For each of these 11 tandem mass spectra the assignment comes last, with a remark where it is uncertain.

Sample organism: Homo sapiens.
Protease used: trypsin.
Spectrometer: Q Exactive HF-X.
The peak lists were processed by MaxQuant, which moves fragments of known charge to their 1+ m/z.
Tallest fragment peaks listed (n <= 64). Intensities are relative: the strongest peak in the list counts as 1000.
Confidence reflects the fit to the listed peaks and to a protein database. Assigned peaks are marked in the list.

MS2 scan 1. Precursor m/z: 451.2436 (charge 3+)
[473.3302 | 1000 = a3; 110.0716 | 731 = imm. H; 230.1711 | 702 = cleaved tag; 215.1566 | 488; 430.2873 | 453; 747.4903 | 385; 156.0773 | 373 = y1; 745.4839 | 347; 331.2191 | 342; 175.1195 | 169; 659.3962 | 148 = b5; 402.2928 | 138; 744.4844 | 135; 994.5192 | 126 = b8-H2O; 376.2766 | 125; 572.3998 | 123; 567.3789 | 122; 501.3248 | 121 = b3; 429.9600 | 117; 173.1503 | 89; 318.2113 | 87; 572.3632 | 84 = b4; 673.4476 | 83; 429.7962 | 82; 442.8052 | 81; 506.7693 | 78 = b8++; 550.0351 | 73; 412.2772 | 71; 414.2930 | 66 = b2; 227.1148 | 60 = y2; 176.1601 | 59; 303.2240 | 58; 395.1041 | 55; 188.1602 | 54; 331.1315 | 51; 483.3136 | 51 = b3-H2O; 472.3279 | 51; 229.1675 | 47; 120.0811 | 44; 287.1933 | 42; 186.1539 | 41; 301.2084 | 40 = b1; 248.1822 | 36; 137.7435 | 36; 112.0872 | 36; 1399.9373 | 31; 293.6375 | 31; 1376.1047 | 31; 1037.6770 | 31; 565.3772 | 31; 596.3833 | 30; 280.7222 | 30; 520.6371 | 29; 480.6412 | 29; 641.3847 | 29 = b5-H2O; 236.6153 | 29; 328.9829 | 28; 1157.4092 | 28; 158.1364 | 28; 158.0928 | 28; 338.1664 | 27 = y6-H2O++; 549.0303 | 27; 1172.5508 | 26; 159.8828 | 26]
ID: (+229.16)-ALSASHTDLAH
Confidence: confident

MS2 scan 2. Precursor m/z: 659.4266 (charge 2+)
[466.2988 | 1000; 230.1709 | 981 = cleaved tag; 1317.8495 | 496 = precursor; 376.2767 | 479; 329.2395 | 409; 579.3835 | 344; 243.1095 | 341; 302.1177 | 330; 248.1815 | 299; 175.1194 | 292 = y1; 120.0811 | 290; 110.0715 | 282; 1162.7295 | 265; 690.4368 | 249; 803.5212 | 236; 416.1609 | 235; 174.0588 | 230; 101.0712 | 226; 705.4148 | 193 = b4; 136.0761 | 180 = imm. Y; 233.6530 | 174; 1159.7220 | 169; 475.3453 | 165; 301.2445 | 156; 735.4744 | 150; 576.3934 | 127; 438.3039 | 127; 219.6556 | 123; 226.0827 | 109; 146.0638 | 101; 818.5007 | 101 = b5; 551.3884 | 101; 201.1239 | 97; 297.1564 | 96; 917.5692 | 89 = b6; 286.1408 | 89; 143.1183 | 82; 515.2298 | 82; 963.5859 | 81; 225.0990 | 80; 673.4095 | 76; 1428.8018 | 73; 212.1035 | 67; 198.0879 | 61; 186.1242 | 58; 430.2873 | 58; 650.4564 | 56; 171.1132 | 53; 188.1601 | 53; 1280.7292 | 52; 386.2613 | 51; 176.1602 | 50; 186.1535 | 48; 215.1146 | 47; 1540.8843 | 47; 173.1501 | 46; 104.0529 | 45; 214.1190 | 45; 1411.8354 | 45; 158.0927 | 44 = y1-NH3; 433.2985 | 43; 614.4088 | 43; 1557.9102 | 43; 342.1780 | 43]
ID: (+42.01)-AAYK(+229.16)LVLIR
Confidence: likely
Other contenders: (+229.16)-VTVVNSIK(+229.16) [unlikely]

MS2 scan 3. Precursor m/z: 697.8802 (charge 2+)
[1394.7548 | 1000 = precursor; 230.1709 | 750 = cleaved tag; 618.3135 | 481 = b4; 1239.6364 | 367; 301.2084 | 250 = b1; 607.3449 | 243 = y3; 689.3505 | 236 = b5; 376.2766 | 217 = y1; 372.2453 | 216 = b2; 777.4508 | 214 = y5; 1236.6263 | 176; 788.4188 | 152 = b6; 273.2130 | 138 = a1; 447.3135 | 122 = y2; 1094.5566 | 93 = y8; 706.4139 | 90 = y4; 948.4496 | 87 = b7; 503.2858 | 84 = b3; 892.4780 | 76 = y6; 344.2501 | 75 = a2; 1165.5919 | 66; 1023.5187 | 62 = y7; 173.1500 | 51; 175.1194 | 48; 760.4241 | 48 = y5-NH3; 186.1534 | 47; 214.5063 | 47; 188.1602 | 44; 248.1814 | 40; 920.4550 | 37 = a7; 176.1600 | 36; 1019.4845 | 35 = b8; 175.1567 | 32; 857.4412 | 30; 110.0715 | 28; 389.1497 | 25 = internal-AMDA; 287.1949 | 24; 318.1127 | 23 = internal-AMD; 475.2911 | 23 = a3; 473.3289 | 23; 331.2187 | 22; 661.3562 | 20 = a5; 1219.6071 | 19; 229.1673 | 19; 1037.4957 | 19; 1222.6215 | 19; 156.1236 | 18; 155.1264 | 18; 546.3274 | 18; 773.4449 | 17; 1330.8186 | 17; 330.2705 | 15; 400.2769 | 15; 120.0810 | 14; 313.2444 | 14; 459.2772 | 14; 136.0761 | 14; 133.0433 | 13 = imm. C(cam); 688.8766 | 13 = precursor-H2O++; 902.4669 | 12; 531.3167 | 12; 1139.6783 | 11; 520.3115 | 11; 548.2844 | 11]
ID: (+229.16)-AAMDAVC(+57.02)AK(+229.16)
Confidence: confident

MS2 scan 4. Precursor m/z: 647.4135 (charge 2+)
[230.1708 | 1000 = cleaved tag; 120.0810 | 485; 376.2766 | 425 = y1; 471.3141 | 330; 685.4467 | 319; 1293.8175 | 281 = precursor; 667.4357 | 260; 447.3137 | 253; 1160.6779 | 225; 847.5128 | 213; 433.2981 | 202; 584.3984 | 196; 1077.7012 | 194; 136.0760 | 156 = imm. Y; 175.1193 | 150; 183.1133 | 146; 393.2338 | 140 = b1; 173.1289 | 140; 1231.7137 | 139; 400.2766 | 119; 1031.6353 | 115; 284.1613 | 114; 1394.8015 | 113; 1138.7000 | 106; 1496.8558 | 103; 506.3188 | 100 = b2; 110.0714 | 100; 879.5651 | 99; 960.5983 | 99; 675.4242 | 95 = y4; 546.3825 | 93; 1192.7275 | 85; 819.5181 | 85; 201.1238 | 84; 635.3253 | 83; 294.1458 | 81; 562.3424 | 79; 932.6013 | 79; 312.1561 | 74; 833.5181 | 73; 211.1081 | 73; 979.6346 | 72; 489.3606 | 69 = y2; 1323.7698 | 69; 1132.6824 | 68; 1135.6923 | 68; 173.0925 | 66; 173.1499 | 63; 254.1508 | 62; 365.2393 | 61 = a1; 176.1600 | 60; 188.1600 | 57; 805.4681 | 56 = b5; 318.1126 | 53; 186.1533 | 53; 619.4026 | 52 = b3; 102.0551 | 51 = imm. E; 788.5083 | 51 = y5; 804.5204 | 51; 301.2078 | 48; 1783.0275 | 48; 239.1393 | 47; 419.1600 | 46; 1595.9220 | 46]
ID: (+229.16)-YLLGELK(+229.16)
Confidence: likely
Other contenders: (+229.16)-YLIGELK(+229.16) [unlikely]

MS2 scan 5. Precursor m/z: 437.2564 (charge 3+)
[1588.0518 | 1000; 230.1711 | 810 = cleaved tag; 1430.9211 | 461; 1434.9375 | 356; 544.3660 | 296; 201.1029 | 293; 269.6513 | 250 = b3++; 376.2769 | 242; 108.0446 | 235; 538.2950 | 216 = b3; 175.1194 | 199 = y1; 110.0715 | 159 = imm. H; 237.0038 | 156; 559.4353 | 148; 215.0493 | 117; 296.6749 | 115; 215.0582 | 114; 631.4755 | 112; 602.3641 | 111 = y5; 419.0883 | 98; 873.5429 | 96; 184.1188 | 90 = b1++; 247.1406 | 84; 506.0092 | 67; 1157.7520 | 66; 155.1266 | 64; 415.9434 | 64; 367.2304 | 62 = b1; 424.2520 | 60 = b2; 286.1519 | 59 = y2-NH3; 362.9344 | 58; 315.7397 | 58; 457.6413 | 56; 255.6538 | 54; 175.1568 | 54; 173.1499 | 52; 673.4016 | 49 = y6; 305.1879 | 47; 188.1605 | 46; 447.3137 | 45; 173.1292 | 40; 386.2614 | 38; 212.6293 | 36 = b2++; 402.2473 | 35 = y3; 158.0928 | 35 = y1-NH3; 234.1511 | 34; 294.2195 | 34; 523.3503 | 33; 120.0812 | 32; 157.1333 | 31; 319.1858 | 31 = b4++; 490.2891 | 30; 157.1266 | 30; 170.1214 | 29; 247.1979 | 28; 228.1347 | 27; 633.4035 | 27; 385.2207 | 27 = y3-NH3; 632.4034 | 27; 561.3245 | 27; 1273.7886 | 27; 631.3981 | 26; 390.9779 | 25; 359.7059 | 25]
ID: (+229.16)-HGNVASLVQR
Confidence: confident

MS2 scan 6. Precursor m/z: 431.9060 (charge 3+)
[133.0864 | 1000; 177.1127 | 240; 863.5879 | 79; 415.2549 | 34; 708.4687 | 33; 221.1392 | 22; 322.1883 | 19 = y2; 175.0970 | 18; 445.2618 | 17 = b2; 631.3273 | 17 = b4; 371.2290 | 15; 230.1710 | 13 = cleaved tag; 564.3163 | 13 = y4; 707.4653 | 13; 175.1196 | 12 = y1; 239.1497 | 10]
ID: (+229.16)-TNEGVIEFR
Confidence: probable

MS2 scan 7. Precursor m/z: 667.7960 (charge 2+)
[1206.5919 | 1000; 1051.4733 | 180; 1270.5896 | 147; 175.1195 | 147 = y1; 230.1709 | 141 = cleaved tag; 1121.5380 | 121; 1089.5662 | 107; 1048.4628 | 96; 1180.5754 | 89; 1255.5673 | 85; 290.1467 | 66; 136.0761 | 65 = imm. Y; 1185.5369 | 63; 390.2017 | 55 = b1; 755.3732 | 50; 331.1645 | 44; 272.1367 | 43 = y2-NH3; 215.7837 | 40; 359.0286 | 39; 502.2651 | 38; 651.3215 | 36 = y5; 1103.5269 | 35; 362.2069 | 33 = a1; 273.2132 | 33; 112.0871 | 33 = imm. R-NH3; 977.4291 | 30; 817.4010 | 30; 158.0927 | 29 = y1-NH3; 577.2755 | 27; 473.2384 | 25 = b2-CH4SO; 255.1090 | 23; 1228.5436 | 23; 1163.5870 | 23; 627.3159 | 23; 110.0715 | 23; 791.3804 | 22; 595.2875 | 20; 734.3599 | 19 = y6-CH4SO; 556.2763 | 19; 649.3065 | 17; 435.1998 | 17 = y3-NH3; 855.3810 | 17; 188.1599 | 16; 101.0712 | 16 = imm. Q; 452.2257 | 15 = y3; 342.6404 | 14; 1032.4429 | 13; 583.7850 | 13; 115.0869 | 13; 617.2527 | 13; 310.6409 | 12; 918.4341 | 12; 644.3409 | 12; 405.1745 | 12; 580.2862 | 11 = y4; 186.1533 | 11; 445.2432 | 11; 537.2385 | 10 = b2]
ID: (+229.16)-C(+57.02)M(+15.99)M(+15.99)AQYNR
Confidence: probable

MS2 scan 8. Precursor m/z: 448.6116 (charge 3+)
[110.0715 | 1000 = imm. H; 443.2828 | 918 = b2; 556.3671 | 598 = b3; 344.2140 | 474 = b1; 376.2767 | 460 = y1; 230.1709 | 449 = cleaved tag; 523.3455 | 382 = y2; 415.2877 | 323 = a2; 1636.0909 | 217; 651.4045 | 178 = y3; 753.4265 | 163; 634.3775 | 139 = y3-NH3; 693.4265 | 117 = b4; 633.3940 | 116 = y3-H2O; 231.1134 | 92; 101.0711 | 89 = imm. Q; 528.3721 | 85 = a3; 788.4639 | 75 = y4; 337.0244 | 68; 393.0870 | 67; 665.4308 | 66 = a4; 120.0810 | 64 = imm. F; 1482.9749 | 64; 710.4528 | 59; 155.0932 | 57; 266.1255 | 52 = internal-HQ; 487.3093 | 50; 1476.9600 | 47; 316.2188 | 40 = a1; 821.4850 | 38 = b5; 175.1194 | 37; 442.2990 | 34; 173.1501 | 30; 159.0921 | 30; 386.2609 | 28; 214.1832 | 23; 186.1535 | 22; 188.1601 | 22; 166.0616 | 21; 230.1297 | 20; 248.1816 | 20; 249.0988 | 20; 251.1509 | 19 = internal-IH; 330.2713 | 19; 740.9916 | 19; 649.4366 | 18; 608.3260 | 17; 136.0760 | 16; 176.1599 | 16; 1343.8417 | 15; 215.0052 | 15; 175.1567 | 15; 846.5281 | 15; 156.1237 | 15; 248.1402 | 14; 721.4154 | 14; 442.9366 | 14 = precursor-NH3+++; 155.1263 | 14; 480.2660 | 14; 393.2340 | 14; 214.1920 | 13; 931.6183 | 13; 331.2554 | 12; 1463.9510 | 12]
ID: (+229.16)-NVIHQFK(+229.16)
Confidence: confident

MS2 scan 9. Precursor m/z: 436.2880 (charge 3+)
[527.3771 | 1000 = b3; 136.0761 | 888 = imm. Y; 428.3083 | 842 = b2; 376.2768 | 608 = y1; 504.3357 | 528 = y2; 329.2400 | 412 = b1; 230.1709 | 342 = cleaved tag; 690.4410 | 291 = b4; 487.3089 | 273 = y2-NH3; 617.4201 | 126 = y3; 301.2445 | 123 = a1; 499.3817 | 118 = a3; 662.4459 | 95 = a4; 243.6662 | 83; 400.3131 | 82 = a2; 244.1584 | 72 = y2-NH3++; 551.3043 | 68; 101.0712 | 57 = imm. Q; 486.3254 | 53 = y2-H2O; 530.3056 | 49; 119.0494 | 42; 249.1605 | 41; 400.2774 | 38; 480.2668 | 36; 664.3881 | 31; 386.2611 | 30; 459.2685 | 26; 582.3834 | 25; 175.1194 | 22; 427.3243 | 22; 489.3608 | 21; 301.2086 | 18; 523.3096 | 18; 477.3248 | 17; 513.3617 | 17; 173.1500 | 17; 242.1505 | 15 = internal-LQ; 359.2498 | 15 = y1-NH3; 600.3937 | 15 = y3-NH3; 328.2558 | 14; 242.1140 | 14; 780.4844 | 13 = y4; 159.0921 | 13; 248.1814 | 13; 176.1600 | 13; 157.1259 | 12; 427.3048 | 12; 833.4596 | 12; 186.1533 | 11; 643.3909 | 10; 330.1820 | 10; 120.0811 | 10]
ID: (+229.16)-VVVYLQK(+229.16)
Confidence: confident

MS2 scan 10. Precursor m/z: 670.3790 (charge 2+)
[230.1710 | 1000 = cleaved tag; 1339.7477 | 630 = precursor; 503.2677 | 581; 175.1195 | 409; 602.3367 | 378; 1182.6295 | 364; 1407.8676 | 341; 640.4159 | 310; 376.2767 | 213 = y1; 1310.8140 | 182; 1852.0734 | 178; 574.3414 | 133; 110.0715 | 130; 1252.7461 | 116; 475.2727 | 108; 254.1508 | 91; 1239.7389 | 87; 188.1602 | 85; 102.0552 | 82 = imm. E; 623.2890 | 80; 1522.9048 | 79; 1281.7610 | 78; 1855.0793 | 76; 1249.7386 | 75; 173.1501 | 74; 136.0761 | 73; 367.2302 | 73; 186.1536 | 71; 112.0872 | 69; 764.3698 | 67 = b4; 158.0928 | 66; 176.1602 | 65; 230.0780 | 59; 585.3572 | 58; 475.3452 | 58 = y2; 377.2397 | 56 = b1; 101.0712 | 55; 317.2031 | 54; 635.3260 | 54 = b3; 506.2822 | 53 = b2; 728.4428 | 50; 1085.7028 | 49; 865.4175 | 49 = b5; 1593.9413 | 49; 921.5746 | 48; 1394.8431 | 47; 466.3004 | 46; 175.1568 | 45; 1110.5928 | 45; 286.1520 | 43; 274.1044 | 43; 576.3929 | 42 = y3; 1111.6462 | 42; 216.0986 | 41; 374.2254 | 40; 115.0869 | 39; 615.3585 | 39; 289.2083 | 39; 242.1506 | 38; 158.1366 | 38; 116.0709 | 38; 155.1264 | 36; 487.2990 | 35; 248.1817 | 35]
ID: (+229.16)-FEEETVK(+229.16)
Confidence: probable

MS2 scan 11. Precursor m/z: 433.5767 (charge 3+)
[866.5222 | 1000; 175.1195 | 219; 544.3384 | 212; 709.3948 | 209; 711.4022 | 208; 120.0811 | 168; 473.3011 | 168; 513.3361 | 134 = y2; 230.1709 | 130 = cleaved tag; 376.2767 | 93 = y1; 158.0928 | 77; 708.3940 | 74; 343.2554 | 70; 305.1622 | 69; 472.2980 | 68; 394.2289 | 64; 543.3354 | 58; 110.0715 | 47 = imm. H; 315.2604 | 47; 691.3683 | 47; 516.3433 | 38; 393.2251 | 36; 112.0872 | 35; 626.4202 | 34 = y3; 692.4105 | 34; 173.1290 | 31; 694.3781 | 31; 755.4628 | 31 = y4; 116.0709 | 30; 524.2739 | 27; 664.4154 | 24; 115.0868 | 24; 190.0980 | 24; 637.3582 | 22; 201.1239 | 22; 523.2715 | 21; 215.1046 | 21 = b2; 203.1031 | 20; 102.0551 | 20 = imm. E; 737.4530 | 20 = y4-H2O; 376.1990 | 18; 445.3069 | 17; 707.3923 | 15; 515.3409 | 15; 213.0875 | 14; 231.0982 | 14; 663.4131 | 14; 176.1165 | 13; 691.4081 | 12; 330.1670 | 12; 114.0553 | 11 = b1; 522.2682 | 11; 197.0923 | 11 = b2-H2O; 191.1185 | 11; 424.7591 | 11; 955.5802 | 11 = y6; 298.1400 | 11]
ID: (+42.01)-ATETVELHK(+229.16)
Confidence: probable